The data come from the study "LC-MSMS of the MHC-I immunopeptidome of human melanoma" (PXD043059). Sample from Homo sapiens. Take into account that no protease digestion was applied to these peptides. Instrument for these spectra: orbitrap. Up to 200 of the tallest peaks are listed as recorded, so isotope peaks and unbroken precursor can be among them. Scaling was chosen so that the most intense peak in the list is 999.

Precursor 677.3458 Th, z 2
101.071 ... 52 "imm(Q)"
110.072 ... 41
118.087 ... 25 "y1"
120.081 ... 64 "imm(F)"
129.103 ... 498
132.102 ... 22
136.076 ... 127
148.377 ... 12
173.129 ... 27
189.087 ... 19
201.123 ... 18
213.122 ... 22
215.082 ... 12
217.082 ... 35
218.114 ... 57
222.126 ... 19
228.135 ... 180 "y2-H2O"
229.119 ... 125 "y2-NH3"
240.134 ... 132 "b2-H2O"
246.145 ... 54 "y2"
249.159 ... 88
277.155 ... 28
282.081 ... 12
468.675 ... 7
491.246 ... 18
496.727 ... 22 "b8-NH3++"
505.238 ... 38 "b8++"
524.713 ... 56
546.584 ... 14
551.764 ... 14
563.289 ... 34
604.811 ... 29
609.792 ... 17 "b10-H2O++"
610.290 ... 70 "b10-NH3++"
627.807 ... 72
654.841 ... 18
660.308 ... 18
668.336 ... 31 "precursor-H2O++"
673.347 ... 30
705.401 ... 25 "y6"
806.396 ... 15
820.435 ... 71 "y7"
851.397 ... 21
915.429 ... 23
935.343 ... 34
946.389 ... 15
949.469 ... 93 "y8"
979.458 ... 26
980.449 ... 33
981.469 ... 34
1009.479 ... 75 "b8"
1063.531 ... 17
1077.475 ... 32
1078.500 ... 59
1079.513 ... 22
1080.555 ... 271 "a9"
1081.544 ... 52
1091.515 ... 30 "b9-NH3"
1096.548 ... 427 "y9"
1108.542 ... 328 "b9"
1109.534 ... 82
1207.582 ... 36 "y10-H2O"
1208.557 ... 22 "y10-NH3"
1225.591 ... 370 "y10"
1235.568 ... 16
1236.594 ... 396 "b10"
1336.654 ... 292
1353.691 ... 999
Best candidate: KEFEDRGFVQV
Estimated confidence: 0.99
Modified residues: none; Calculated mass: 1352.6725 Da; Share of listed intensity explained: 49%; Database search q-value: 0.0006; Protein match: Arginine--tRNA ligase, cytoplasmic (RARS1, P54136); Species: Homo sapiens; Stretches of unproven order: R6-F8